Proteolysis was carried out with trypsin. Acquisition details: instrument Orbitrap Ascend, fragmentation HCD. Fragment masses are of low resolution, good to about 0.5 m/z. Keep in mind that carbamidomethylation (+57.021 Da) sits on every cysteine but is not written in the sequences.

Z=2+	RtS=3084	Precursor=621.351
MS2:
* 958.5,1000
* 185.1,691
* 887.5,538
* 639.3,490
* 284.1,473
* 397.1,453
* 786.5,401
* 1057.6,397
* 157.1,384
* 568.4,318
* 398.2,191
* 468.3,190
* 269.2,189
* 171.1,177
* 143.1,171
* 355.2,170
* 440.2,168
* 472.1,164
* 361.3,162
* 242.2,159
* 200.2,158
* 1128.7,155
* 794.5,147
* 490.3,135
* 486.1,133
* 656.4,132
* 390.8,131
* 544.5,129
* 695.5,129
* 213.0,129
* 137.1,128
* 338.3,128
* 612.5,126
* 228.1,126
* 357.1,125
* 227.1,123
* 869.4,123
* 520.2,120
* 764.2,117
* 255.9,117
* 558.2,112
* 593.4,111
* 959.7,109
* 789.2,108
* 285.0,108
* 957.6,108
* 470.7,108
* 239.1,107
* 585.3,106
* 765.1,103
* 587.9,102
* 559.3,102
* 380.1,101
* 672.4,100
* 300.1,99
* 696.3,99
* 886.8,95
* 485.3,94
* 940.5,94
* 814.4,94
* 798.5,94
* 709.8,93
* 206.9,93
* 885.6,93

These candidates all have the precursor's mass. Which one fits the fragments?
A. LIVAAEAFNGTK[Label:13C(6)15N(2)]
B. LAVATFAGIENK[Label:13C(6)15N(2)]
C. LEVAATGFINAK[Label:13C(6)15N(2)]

Option B.

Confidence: very high, 99%
Fragment matches: 269.2 y2, 398.2 y3, 568.4 y5, 639.3 y6, 786.5 y7, 887.5 y8, 958.5 y9, 1057.6 y10, 1128.7 y11, 185.1 b2, 284.1 b3, 355.2 b4, 137.1 y1-H2O, 869.4 y8-H2O, 940.5 y9-H2O, 585.3 b6-H2O, 656.4 b7-H2O, 157.1 a2, 612.5 p-H2O^2